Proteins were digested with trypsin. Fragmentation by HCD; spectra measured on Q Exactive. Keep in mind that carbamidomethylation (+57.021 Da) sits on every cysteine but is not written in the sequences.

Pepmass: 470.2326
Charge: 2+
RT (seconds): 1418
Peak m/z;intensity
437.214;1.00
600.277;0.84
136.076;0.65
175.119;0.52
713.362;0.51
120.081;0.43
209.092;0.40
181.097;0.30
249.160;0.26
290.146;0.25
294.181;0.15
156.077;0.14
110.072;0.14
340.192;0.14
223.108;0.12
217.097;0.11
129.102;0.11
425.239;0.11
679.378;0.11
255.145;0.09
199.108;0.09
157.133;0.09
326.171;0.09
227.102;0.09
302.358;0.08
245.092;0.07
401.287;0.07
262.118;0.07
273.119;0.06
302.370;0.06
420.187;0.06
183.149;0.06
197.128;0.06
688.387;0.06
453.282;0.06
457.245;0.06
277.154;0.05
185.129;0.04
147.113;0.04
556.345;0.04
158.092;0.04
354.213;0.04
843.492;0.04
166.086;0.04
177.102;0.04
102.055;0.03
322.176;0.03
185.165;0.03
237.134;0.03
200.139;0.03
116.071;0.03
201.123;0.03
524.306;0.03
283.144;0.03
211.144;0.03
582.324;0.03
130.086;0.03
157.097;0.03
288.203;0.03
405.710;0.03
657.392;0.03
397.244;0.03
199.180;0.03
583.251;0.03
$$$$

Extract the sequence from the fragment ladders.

The neutral mass is 938.451 Da for the 2+ precursor at m/z 470.2326.

Series: y; read from: C-terminus; start: water plus a proton (19.018):
y1 175.119: +156.101 = R
y2 290.146: +115.027 = D
y3 437.214: +147.068 = F
y4 600.277: +163.063 = Y
y5 713.362: +113.085 = L/I
Last y ion to MH+: 226.10 = a gap consistent with E + P

Sequence with mass gaps: [gap 226.10]LYFDR. Any L could be I.

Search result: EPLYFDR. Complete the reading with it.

EP accounts for the 226.10 gap (calc. 226.095).
Calculated mass 938.450 Da; observed 938.451 Da.

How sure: 99%
Fragment ions:
ion	m/z
y1+	175.119
y2+	290.146
y3+	437.214
y4+	600.277
y5+	713.362
y6++	405.710
b2+	227.102
y1-NH3+	158.092
y2-NH3+	273.119
y3-NH3+	420.187
y4-NH3+	583.251
b2-H2O+	209.092
b3-H2O+	322.176
a1+	102.055
a2+	199.108
int(PL-CO)	183.149
int(PL)	211.144
int(LY-CO)	249.160
int(LY)	277.154
F immonium	120.081
Y immonium	136.076